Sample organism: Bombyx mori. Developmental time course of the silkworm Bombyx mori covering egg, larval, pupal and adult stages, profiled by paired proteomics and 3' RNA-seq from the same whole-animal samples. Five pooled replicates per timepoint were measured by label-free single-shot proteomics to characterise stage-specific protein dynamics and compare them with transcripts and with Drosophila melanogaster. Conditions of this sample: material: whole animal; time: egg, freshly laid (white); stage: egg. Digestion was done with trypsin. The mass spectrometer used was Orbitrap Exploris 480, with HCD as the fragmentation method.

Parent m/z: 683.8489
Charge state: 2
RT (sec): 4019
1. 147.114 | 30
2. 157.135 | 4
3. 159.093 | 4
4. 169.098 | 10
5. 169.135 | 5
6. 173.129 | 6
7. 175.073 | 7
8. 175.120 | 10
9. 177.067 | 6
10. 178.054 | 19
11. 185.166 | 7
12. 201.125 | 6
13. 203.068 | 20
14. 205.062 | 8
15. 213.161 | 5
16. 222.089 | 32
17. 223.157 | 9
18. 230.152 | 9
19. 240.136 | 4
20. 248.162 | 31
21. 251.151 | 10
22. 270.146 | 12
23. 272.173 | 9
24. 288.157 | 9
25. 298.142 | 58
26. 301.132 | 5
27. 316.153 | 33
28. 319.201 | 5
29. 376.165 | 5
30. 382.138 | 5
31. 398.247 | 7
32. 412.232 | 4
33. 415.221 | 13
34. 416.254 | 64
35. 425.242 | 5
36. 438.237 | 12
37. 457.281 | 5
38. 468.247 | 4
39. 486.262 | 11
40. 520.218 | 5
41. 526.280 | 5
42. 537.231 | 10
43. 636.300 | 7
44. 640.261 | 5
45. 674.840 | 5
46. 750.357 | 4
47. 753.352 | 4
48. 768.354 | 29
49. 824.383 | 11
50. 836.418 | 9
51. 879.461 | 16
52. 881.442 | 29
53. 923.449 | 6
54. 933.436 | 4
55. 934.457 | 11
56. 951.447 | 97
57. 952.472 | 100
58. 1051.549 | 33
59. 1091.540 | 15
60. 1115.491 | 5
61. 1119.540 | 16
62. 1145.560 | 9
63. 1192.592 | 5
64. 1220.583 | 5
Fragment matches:
mz,ion
952.47,y9
951.45,b9
416.25,y4
298.14,b3-H2O
1051.55,y10
316.15,b3
248.16,y2
147.11,y1
881.44,y8
768.35,y7
203.07,b2
1119.54,b11
1091.54,a11
415.22,b4
270.15,internal PAT
486.26,b5
934.46,y9-H2O
169.10,internal PA
230.15,y2-H2O
288.16,a3
175.07,a2
185.17,internal LV-CO
398.25,y4-H2O
173.13,internal SL-CO
201.13,internal SL
923.45,a9
1220.58,b12
674.84,p-H2O^2
319.20,y3
1192.59,a12
376.17,y7-NH3^2
213.16,internal LV
526.28,y10^2
468.25,b5-H2O
933.44,b9-H2O
Top hit: DSLVAISQDPATK + a sodium ion in place of a proton (+21.982 Da) (site open), probability 0.90
Precursor neutral mass: 1365.683 Da